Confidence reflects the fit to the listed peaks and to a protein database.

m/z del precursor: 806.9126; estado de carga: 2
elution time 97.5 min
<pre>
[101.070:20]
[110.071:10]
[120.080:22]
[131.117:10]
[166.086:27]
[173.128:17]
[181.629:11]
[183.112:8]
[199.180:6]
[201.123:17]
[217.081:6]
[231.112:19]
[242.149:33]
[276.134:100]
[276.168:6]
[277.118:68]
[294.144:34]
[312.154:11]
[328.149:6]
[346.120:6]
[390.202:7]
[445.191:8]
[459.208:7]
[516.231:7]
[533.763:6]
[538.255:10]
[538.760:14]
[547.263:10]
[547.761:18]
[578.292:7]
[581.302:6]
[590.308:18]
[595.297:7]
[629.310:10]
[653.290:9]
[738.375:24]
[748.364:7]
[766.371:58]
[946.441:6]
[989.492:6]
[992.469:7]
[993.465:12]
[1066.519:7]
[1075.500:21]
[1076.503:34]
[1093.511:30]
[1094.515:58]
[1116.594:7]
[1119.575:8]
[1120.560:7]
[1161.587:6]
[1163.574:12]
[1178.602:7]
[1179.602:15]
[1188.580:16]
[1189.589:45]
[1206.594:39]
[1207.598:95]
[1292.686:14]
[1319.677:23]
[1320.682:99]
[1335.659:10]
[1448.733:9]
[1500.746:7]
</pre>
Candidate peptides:
1. ISEEVAHPETLLQF - 99%
Calculated mass: 1611.8144 Da; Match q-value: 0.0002; Cleavage: one end was not made by the enzyme
Peak labels:
166.086: y1
294.144: y2
201.123: b2
459.208: b4
629.310: b6
766.371: b7
992.469: b9
1093.511: b10
547.263: b10++
1206.594: b11
1319.677: b12
276.134: y2-H2O
277.118: y2-NH3
390.202: y3-NH3
183.112: b2-H2O
312.154: b3-H2O
748.364: b7-H2O
1075.500: b10-H2O
538.255: b10-H2O++
1188.580: b11-H2O
173.128: a2
738.375: a7
1178.602: a11
328.149: int(PET)
445.191: int(SEEV)
101.070: immonium Q
110.071: immonium H
120.080: immonium F

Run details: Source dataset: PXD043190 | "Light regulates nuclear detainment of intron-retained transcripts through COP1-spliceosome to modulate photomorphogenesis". Species sampled: Arabidopsis thaliana. enzyme=trypsin. The measurements used Orbitrap Fusion as the mass spectrometer and HCD for fragmentation.